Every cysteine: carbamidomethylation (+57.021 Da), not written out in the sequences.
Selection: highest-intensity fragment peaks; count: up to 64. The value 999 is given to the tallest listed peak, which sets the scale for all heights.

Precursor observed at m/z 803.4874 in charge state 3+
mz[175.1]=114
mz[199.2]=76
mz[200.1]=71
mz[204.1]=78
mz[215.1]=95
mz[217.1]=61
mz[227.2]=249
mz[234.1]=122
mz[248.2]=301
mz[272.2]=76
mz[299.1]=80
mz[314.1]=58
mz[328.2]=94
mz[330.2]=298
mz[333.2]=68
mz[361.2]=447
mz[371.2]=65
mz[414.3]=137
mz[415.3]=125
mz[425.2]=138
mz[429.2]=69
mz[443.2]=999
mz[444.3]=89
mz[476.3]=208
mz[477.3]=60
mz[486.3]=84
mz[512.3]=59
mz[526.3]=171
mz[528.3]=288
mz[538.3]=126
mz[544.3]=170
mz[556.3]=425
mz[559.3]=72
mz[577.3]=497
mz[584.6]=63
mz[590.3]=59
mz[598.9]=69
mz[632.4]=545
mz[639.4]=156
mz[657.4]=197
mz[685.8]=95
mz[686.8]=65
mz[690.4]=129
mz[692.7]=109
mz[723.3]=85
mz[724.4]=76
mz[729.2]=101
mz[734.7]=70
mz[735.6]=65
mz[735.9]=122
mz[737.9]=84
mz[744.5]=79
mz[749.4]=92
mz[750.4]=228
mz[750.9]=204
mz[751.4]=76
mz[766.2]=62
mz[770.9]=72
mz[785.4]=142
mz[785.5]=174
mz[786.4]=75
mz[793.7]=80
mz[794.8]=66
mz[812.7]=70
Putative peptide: no peptide assigned

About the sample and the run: Taxon: Homo sapiens. Sample details: strain: MCF7; material: exosomes. Spectra from Q Exactive. The fragment scans are low resolution (about ±0.5 m/z).